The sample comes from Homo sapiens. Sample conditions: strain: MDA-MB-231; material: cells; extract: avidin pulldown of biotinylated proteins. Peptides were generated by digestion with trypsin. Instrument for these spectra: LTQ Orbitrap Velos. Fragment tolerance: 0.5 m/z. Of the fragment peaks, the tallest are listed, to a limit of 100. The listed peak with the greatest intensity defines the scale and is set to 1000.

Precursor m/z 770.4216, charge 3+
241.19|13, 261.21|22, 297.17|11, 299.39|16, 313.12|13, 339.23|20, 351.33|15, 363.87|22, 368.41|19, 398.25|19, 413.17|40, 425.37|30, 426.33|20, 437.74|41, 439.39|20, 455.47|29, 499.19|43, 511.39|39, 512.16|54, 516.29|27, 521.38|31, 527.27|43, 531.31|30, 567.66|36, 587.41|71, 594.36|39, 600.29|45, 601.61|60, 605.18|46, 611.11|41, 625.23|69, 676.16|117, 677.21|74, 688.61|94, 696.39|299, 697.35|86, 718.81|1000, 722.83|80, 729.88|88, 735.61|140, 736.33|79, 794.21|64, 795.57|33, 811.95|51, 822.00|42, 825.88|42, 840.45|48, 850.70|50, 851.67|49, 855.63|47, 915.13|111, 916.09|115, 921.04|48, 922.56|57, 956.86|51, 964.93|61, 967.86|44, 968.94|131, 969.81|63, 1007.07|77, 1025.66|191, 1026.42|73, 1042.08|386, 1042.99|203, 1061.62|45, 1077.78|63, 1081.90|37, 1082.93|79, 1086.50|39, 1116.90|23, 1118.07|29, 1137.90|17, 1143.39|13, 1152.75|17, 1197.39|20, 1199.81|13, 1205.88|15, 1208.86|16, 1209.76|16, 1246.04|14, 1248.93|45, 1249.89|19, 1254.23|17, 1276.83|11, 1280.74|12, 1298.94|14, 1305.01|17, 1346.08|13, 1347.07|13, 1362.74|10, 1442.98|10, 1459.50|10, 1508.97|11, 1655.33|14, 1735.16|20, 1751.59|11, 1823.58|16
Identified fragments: 261.21 -> y2, 688.61 -> y6, 1061.62 -> y9, 531.31 -> y9++, 729.88 -> y13++, 413.17 -> b4, 511.39 -> b10++
Assignment: [+57.0215]-NLAGPVEIIGNIMEISNLLNK
Posterior probability: 35%